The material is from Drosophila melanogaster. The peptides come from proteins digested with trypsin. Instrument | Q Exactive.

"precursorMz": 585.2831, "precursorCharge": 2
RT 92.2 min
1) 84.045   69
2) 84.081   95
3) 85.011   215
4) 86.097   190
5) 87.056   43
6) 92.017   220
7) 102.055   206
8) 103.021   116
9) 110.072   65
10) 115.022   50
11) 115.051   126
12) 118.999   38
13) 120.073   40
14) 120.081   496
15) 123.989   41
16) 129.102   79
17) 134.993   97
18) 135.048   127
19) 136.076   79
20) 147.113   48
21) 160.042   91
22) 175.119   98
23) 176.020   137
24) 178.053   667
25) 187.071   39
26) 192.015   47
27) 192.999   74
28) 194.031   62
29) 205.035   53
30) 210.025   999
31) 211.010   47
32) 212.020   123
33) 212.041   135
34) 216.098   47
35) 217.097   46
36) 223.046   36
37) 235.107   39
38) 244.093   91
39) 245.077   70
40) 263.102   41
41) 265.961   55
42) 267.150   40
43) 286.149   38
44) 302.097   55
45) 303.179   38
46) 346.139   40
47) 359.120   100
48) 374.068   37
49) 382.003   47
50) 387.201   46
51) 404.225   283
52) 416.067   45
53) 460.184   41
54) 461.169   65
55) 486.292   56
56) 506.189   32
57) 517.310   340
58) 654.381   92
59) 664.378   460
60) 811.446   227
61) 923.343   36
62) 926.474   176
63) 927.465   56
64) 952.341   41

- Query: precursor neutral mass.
  Applying (m/z − 1.00728) × 2 yields 1168.552 Da.

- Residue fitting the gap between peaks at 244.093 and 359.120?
  Spacing 115.027 -> aspartate (D), residue mass 115.027.

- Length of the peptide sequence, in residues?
  10 residues long.

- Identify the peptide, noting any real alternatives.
  GGEDFFITQR
Estimated confidence: 99%

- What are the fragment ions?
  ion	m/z
imm(E-H2O)	84.045
imm(L/I)	86.097
a2	87.056
imm(E)	102.055
b2	115.051
imm(F)	120.081
y1	175.119
a3	216.098
b3	244.093
y2-NH3	286.149
GED internal	302.097
y2	303.179
b4	359.120
y3-NH3	387.201
y3	404.225
b5	506.189
y4	517.310
y5	664.378
y6	811.446
y7	926.474